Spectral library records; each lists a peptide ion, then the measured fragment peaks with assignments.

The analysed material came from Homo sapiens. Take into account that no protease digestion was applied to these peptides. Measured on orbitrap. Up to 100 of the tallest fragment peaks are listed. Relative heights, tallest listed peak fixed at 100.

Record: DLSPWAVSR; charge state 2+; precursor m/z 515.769
72.0815 1 immonium V
84.0815 1
86.0971 33 immonium L/I
101.0715 1
129.1025 5
154.0499 1
157.0979 3 int(SP-CO)
159.0917 3 immonium W
175.1194 5 y1
185.0925 4 int(SP)
187.1445 29
189.0873 10
199.1804 2
201.1234 48 a2
213.0878 3
215.1393 10
216.8797 5
217.0822 29
224.1036 1
229.1191 23 b2
260.1961 3
262.1512 3 y2
284.1402 5 int(PW)
301.1591 3 y5-NH3++
316.1503 4 b3
342.1309 8
350.6985 5
355.1736 2
359.2655 1
361.2200 5 y3
373.2207 1
413.2038 3 b4
432.2577 22 y4
441.1992 12
486.3023 1
499.2805 1
511.2801 6
587.3555 9
603.3342 1
618.3359 24 y5
698.3539 1
700.3883 21
702.3751 12
715.3870 100 y6
784.4091 6 y7-H2O
802.4221 37 y7
813.4704 2
815.4641 24
Confidence: 99%

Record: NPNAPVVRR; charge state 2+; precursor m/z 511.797
74.0609 1
85.1021 1
112.0874 1 immonium R-NH3
129.1026 1
141.1649 1
171.1868 2
173.0929 1
175.1195 6 y1
212.1034 4 b2
226.1053 2
283.1398 1 int(PNA)
308.1349 1 b3-H2O
309.1185 2 b3-NH3
326.1446 1 b3
367.2095 1
380.1537 2 b4-NH3
397.1822 1 b4
502.7945 3 precursor-H2O++
609.3856 5 y5-NH3
626.4099 8 y5
680.4285 2 y6-NH3
697.4465 2 y6
794.4743 4
811.4894 4 y7
848.4775 2 b8
866.4857 2
891.5193 3 y8-NH3
908.5428 14 y8
946.5242 1
971.5063 3
988.5361 5
1005.5590 21
1022.5860 100 precursor
Confidence: 99%

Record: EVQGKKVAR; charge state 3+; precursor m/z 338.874
72.0444 1
72.0816 29 immonium V
74.0609 27
84.0451 21 immonium E-H2O
84.0814 17 immonium K-NH3
86.0973 2
88.0761 1
101.0715 27 immonium Q
102.0555 5 a1
104.0707 2
110.0716 2
112.0873 1 immonium R-NH3
115.0867 2
116.0710 1
127.0861 2
129.1028 44
138.0905 1
145.0974 14
155.0811 2
155.1195 1
159.0760 3
159.1129 5
168.0753 1
169.0967 2
171.1136 3 int(VA)
173.0925 6
175.1190 18 y1
183.0758 2
183.1134 69
185.0927 2
186.1237 10 int(GK)
187.1075 3
201.1234 11 a2
211.1083 11 b2-H2O
217.0805 3
217.9956 3
228.1335 2 int(VQ)
228.6501 3 y4-NH3++
237.1624 3 y4++
238.1178 4
244.1657 1
246.1569 22 y2
257.1599 8
261.0274 1
261.1547 6
264.8722 3
265.0161 1
282.8839 3
283.0245 2
301.2056 1 y5++
305.8885 3
309.1534 4
312.1775 4
313.1863 1
313.6889 2
320.9951 6
327.1953 7
328.6565 6
345.2250 30 y3
371.2043 1
376.2341 3 b7-H2O++
376.7253 10 b7-NH3++
384.7462 26
412.2541 1
412.7454 2
414.7487 2
421.2596 4
421.7267 4
425.2504 3
429.6830 4
440.2742 2
443.2866 3 y8++
457.2458 2
465.2028 2
466.1779 1
473.3186 34 y4
501.3036 1
527.3057 9
601.4209 1 y5
626.3607 4
658.4228 53 y6
724.4467 21
741.3973 2
769.4688 100 b7
786.4948 10 y7
841.5068 6
996.5940 57
Confidence: 99%

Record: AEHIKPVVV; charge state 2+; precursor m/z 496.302
72.0815 76 immonium V
74.0609 9
84.0452 8 immonium E-H2O
84.0815 21 immonium K-NH3
86.0971 49 immonium L/I
87.0448 3
89.0603 3
99.0448 2
101.0719 4
102.0135 2
102.0558 9 immonium E
110.0717 35 immonium H
111.0446 3
115.0876 6
118.0870 26 y1
120.0812 10
129.1029 26
131.0818 8
132.1021 10
136.0763 11
139.1239 21
141.0663 7
146.0606 2
155.0821 3
157.1335 3
159.0768 22
169.1341 11
171.1499 2
173.0930 12 a2
173.1292 33
180.1016 2
187.0720 19
189.0871 3
197.1289 11
199.1435 1 y2-H2O
201.0876 8 b2
201.1238 8
203.1037 1
214.1550 1
217.1553 25 y2
219.1339 5
219.4595 2
221.0927 2
223.1554 3
237.1232 7
240.1346 1
243.1337 1
251.1521 9
265.1136 1
265.1647 2
267.1095 2
288.1190 2
288.1872 2
296.1962 4 int(PVV)
312.1545 1
320.1360 6 b3-H2O
325.2242 2 int(KPV)
338.1469 39 b3
338.6902 3 b6++
356.7097 1
366.7195 5
367.1935 8
369.2322 1
372.1666 1
379.2427 6
406.2426 3
413.2773 10 y4
423.2327 6 a4
451.2318 24 b4
468.2559 2
470.2776 2
470.7686 2
509.3825 4
539.2942 4
541.3711 6 y5
547.3712 17
575.3690 4
579.3261 9 b5
590.3160 1
617.2509 1
646.4424 60
654.4569 6 y6
674.4398 18
676.3824 2 b6
678.3885 9
701.3563 2
703.3545 2
719.3615 2
747.4534 41 a7
772.3876 2
775.4471 47 b7
791.5142 32 y7
804.3986 2
829.5002 3
832.4454 2
846.5214 100 a8
874.5095 34 b8
957.5508 15
1103.5808 10
1120.6135 82
Confidence: 99%